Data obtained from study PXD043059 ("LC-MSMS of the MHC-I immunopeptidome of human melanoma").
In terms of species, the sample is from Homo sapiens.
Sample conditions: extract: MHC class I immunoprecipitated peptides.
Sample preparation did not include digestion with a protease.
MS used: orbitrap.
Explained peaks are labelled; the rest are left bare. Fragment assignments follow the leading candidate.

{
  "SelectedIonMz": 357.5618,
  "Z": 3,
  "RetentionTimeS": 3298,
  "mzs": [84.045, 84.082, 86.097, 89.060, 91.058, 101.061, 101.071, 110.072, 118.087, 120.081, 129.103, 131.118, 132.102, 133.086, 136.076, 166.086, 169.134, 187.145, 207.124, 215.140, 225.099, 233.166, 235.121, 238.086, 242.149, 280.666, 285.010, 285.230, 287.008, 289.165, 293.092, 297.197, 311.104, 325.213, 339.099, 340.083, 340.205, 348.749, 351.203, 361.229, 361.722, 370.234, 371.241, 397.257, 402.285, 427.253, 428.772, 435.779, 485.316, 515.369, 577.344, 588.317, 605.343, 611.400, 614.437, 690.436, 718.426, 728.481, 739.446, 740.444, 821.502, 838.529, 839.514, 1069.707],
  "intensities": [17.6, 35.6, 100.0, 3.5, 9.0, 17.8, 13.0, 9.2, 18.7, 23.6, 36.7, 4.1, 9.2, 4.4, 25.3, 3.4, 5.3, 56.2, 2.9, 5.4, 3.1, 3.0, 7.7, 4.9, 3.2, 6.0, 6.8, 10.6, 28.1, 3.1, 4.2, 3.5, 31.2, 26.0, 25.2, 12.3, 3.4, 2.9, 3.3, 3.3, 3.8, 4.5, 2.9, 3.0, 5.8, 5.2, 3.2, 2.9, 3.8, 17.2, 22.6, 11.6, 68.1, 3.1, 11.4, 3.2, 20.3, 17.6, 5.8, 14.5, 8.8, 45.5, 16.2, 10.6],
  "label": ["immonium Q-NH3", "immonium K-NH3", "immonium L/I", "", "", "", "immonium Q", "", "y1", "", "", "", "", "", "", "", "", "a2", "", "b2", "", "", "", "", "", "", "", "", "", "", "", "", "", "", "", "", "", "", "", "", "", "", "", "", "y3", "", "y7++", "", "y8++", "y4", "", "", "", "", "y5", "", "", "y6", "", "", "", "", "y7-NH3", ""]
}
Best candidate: TLQNVLRKV (99%)
Elemental formula: C47H87N15O13; Theoretical neutral mass: 1069.6608 Da; Error: +2.6 ppm; Share of listed intensity explained: 36%; Backbone bonds with an ion: 7 of 8; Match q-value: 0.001; Source protein: Importin subunit beta-1 (KPNB1, Q14974); Organism: Homo sapiens; Observed mass: 1069.664 Da; Order taken from the database: R7-K8